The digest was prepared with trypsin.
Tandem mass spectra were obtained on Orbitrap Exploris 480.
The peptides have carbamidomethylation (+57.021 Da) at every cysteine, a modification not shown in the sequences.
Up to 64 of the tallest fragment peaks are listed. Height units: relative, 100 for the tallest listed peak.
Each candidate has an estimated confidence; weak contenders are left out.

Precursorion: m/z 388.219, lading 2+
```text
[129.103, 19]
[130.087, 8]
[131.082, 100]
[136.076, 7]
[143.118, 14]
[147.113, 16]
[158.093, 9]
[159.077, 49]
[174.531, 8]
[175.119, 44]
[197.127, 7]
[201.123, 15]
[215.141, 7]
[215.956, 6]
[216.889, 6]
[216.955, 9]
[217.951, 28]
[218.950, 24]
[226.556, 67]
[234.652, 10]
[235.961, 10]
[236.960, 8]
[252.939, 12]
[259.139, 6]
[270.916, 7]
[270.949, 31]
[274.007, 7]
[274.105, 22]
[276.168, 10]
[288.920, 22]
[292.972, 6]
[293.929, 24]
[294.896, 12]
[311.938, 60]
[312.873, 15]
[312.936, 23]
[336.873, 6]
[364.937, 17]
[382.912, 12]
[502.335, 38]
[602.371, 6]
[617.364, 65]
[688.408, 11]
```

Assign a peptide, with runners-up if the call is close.
SADILTR, 95%

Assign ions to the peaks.
175.12 is y1; 276.17 is y2; 502.34 is y4; 617.36 is y5; 688.41 is y6; 159.08 is b2; 274.11 is b3; 158.09 is y1-NH3; 259.14 is y2-NH3; 131.08 is a2; 215.14 is LT internal